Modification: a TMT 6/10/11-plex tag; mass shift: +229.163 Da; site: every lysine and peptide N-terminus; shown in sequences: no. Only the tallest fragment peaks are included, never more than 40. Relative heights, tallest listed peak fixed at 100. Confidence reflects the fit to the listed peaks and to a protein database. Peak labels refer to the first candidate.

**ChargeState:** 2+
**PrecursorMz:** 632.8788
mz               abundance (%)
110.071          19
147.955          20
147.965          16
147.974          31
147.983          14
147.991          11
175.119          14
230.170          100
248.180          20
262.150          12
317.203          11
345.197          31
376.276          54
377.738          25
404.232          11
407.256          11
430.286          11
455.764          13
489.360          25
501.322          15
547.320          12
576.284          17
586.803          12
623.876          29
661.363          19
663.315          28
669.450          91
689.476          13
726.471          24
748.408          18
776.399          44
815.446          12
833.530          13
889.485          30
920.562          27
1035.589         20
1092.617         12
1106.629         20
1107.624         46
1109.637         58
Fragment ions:
230.17	intact tag
317.20	a1
345.20	b1
376.28	y1
404.23	a2
489.36	y2
576.28	b4
623.88	precursor-H2O(2+)
663.32	b5
689.48	y4
748.41	a6
776.40	b6
833.53	y6
889.49	b7
920.56	y7
Best match: DSGSSLIK
Match probability: 99%
Mods: only the fixed ones; Elemental formula: C49[13C]8H99N11[15N]2O18; Calculated monoisotopic mass: 1263.7440 Da; Intensity explained: 45%; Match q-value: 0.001; Order taken from the database: G3-S4

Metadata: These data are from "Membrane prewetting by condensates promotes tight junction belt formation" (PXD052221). The sample was obtained from Canis lupus familiaris. The enzyme used for digestion was trypsin. Instrument of acquisition: Orbitrap Fusion Lumos.